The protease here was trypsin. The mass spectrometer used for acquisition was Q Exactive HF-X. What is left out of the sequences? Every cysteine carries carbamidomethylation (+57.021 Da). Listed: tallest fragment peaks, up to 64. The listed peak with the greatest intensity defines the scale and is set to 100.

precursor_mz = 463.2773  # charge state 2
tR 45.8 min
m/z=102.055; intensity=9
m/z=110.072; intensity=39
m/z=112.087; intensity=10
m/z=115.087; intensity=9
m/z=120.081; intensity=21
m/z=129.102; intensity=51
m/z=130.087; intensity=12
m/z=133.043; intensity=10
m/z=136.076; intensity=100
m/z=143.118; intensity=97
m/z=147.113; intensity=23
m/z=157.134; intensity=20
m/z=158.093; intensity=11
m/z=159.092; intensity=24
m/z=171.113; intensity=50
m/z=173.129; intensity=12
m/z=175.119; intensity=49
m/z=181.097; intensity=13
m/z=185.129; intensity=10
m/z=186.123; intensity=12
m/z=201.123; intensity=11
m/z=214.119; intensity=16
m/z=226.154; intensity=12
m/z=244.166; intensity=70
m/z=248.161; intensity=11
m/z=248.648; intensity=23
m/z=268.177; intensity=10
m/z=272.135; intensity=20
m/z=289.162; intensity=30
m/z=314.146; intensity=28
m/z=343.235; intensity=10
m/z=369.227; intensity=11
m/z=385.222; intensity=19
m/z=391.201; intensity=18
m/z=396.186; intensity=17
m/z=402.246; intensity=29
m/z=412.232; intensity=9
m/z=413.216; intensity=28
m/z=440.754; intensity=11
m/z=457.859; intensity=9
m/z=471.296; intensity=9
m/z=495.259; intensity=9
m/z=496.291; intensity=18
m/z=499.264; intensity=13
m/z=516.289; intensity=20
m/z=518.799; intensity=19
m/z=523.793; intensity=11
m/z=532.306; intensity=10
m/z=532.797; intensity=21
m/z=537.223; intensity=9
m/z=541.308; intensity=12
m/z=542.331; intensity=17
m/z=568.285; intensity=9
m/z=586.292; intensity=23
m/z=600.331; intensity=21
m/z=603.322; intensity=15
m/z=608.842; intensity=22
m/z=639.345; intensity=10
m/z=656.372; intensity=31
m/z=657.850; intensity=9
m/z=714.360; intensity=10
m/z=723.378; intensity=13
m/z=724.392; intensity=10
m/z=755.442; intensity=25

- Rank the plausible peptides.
  AVVNAGAVPK
Certainty: 0.99

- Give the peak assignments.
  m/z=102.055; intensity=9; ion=?
m/z=110.072; intensity=39; ion=?
m/z=112.087; intensity=10; ion=?
m/z=115.087; intensity=9; ion=?
m/z=120.081; intensity=21; ion=?
m/z=129.102; intensity=51; ion=y1-H2O
m/z=130.087; intensity=12; ion=y1-NH3
m/z=133.043; intensity=10; ion=?
m/z=136.076; intensity=100; ion=?
m/z=143.118; intensity=97; ion=a2
m/z=147.113; intensity=23; ion=y1
m/z=157.134; intensity=20; ion=?
m/z=158.093; intensity=11; ion=?
m/z=159.092; intensity=24; ion=?
m/z=171.113; intensity=50; ion=b2
m/z=173.129; intensity=12; ion=?
m/z=175.119; intensity=49; ion=?
m/z=181.097; intensity=13; ion=?
m/z=185.129; intensity=10; ion=?
m/z=186.123; intensity=12; ion=?
m/z=201.123; intensity=11; ion=?
m/z=214.119; intensity=16; ion=?
m/z=226.154; intensity=12; ion=y2-H2O
m/z=244.166; intensity=70; ion=y2
m/z=248.161; intensity=11; ion=?
m/z=248.648; intensity=23; ion=?
m/z=268.177; intensity=10; ion=?
m/z=272.135; intensity=20; ion=?
m/z=289.162; intensity=30; ion=?
m/z=314.146; intensity=28; ion=internal-NAGA
m/z=343.235; intensity=10; ion=y3
m/z=369.227; intensity=11; ion=?
m/z=385.222; intensity=19; ion=?
m/z=391.201; intensity=18; ion=?
m/z=396.186; intensity=17; ion=?
m/z=402.246; intensity=29; ion=?
m/z=412.232; intensity=9; ion=?
m/z=413.216; intensity=28; ion=?
m/z=440.754; intensity=11; ion=?
m/z=457.859; intensity=9; ion=?
m/z=471.296; intensity=9; ion=y5
m/z=495.259; intensity=9; ion=b6-NH3
m/z=496.291; intensity=18; ion=?
m/z=499.264; intensity=13; ion=?
m/z=516.289; intensity=20; ion=?
m/z=518.799; intensity=19; ion=?
m/z=523.793; intensity=11; ion=?
m/z=532.306; intensity=10; ion=?
m/z=532.797; intensity=21; ion=?
m/z=537.223; intensity=9; ion=?
m/z=541.308; intensity=12; ion=?
m/z=542.331; intensity=17; ion=y6
m/z=568.285; intensity=9; ion=?
m/z=586.292; intensity=23; ion=?
m/z=600.331; intensity=21; ion=?
m/z=603.322; intensity=15; ion=?
m/z=608.842; intensity=22; ion=?
m/z=639.345; intensity=10; ion=y7-NH3
m/z=656.372; intensity=31; ion=y7
m/z=657.850; intensity=9; ion=?
m/z=714.360; intensity=10; ion=?
m/z=723.378; intensity=13; ion=?
m/z=724.392; intensity=10; ion=?
m/z=755.442; intensity=25; ion=y8

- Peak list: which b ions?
  b2.